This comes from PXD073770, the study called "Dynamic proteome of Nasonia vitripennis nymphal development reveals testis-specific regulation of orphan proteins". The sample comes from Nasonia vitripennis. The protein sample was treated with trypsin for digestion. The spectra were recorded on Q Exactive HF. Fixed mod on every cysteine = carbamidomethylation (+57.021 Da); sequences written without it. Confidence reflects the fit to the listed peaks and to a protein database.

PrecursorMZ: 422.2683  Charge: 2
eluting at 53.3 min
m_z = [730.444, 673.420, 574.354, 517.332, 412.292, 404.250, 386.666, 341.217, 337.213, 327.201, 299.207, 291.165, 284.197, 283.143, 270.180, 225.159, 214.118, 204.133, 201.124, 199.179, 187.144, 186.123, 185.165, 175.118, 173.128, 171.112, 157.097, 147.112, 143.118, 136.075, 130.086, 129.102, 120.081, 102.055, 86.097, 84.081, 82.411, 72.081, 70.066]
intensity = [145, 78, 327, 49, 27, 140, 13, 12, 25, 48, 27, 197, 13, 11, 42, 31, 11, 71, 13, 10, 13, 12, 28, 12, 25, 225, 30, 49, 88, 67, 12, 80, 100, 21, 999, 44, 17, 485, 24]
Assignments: {"y1": 147.112, "y2": 204.133, "y3": 291.165, "y4": 404.250, "y5": 517.332, "y6": 574.354, "y7": 673.420, "y7^2": 337.213, "y8": 730.444, "b2": 171.112, "b3": 270.180, "b4": 327.201, "y1-H2O": 129.102, "y1-NH3": 130.086, "y2-H2O": 186.123, "a2": 143.118, "a4": 299.207, "internal GV": 157.097, "internal LS-CO": 173.128, "internal LS": 201.124, "internal GVG": 214.118, "internal GLL": 284.197, "imm(V)": 72.081, "imm(K-NH3)": 84.081, "imm(L/I)": 86.097}
ID: LGVGLLSGK (confident)
Molecular formula: C38H70N10O11; Calculated monoisotopic mass: 842.5226 Da; Explained intensity: 89%; Cleavages seen: 8 of 8; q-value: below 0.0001; Source protein: Ubiquitin carboxyl-terminal hydrolase (100122689, A0A7M7TC85); Position in protein: 371-379; Taxon: Nasonia vitripennis; Precursor neutral mass: 842.522 Da